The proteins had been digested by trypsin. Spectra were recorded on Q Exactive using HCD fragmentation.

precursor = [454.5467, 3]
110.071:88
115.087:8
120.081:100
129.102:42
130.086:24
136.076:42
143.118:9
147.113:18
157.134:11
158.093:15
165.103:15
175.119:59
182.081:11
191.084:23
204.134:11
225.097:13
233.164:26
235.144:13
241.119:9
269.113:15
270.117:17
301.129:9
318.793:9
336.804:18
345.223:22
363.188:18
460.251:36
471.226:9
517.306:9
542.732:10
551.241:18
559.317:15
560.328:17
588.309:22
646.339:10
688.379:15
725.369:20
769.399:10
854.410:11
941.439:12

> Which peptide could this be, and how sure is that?
1) LFC(+57.02)SEHQDAVR (0.99)

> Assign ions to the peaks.
175.119 = y(1) +R | 345.223 = y(3) +AV | 460.251 = y(4) +D | 588.309 = y(5) +Q | 725.369 = y(6) +H | 363.188 = y(6)^2 | 854.410 = y(7) +E | 941.439 = y(8) +S | 471.226 = y(8)^2 | 551.241 = y(9)^2 +C(+57.02) | 158.093 = y(1)-NH3 | 542.732 = y(9)-NH3^2 | 233.164 = a(2) | 110.071 = immonium H | 120.081 = immonium F